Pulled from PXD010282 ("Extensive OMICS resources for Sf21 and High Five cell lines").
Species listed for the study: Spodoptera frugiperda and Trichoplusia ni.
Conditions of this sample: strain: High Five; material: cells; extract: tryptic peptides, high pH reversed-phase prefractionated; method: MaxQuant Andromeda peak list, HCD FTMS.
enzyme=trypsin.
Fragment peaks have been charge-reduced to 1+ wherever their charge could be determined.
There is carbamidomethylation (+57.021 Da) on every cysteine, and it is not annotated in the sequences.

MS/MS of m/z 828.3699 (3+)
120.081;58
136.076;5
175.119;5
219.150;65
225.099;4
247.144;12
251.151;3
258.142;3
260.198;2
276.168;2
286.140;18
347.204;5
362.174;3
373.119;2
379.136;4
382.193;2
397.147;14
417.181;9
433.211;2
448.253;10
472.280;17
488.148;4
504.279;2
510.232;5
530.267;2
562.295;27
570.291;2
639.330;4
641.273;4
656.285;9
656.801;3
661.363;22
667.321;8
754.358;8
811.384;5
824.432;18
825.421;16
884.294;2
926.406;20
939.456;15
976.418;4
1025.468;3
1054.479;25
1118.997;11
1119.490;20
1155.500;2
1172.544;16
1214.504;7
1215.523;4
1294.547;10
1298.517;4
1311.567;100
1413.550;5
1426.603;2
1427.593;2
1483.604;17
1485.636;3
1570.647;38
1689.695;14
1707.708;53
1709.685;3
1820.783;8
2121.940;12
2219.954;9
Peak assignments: 120.081 -> Imm-F, 136.076 -> Imm-Y, 175.119 -> y1+, 219.150 -> a2+, 225.099 -> int(HS), 247.144 -> b2+, 251.151 -> int(IH), 276.168 -> y2+, 286.140 -> int(DGL), 347.204 -> y3+, 362.174 -> b3+, 373.119 -> int(DPC), 382.193 -> int(MIH), 397.147 -> int(HSGD), 417.181 -> int(DGLM), 448.253 -> y4+, 488.148 -> int(DPCN[Deamidated]), 562.295 -> y5+, 656.285 -> y11++, 661.363 -> y6+, 824.432 -> y7+, 939.456 -> y8+, 976.418 -> y17++, 1054.479 -> y9+, 1118.997 -> y20++, 1119.490 -> y20++ iso1, 1172.544 -> b11+, 1214.504 -> y10+, 1294.547 -> y11-NH3+, 1311.567 -> y11+, 1426.603 -> y12+, 1483.604 -> y13+, 1570.647 -> y14+, 1689.695 -> y15-H2O+, 1707.708 -> y15+, 1820.783 -> y16+, 2121.940 -> y19+, 2219.954 -> y20-NH3+
Interpretation: FVDGLMIHSGDPCN[Deamidated]DYVNTATR
Conf.: near certain, 99%
Formula: C105H159N29O37S2 | Calculated mass: 2482.0893 Da | Precursor error: -0.6 ppm | Intensity explained: 83% | Bond coverage: 19 of 21 | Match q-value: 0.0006 | Measured neutral mass: 2482.088 Da